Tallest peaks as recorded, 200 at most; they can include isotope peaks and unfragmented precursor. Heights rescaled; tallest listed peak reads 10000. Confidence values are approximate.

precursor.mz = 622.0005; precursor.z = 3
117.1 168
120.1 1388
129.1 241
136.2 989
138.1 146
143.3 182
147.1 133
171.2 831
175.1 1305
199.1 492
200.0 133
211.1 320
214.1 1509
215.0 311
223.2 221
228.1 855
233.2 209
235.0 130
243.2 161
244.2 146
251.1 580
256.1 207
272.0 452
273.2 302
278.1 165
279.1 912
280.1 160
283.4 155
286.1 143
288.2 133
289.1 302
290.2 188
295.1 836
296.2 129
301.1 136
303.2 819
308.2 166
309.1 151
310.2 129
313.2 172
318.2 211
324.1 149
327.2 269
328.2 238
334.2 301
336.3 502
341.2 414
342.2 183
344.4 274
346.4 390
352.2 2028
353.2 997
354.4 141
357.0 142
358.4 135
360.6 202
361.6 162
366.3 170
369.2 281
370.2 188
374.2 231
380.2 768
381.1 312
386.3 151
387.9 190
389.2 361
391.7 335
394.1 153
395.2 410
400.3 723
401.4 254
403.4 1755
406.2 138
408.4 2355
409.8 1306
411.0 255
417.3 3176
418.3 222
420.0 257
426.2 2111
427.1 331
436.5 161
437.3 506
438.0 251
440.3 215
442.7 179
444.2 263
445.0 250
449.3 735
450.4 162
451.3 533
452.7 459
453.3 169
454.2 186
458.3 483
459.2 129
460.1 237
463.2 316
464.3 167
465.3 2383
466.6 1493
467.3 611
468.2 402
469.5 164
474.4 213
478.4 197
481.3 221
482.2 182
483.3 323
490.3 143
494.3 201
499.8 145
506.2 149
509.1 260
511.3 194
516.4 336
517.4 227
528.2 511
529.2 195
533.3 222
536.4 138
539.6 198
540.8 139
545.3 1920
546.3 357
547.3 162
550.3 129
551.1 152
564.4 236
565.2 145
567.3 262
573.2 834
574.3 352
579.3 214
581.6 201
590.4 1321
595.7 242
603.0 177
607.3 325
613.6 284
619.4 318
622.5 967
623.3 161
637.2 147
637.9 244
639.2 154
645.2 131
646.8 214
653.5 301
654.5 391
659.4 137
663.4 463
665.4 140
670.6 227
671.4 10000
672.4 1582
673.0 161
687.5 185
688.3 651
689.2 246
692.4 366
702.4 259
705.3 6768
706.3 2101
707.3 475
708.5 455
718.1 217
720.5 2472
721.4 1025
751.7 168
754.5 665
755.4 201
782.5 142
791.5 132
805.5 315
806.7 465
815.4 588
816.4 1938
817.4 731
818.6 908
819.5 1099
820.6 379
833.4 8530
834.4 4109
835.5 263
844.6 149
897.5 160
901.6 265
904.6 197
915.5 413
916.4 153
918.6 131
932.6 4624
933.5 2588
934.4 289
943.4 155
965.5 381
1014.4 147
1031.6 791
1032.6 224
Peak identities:
y1 175.1
y2 303.2
y4 545.3
y5 705.3
y9²⁺ 573.2
b3 352.2
b4 465.3
b6 663.4
b7 720.5
y6-NH3 816.4
b7-H2O 702.4
y3 or b8²⁺ 417.3
y6 or b8 833.4
b9 or y7 932.6
y4 M+1 546.3
y5 M+1 706.3
b7 M+1 721.4
y6-NH3 M+1 817.4
Putative peptide: ITHLPTGIVVQC[Carbamidomethyl]QNQR
Probability: 99%
Chemical formula: C79H134N26O24S
Intensity explained: 34%
Bonds covered: 8 of 15
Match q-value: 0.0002
Observed mass: 1862.980 Da

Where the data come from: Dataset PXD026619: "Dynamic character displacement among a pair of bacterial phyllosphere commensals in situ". The study covers Rhizobium sp. Leaf68 and Sphingomonas sp. Leaf257. Digestion: trypsin. Precursors were fragmented using HCD; instrument: Orbitrap Fusion. Fragment m/z values are accurate only to about 0.5.